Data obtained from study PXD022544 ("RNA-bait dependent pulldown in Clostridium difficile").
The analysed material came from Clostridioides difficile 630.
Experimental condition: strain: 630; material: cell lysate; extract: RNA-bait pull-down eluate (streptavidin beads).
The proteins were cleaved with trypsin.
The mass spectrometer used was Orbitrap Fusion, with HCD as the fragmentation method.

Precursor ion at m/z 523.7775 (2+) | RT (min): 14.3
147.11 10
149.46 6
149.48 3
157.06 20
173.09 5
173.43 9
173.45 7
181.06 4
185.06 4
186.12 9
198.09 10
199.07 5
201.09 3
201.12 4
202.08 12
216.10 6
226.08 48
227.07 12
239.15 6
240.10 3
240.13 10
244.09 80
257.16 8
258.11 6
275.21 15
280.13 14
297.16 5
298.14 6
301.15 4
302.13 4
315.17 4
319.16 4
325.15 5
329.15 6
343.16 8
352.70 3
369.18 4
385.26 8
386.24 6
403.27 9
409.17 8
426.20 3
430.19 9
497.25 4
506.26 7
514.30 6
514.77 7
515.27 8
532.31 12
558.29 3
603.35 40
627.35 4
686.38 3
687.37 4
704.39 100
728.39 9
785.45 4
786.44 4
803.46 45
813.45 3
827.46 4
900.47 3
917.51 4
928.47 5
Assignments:
147.11  y1
173.09  internal TA
201.09  internal AE
201.12  internal VT
216.10  a2
226.08  b2-H2O
227.07  b2-NH3
240.10  internal EQ-H2O
244.09  b2
257.16  internal QK
258.11  internal EQ
275.21  y2
302.13  internal TAE
315.17  a3
325.15  b3-H2O
329.15  internal AEQ
343.16  b3
352.70  y6 2+
385.26  y3-H2O
386.24  y3-NH3
403.27  y3
430.19  internal TAEQ
514.30  y4-H2O
514.77  prec-H2O 2+
515.27  prec-NH3 2+
532.31  y4
603.35  y5
686.38  y6-H2O
687.37  y6-NH3
704.39  y6
785.45  y7-H2O
786.44  y7-NH3
803.46  y7
917.51  y8
Ranking:
1) (+42.01)-SNVTAEQKK 99%
PTMs: acetylation on the N-terminus
Theoretical neutral mass: 1045.5404 Da
Matched intensity: 72%
Bonds covered: 8 of 8
From protein: Nitrite and sulfite reductase subunit (CD630_17960, Q187A4)
Position in protein: 2-10
Neutral mass: 1045.540 Da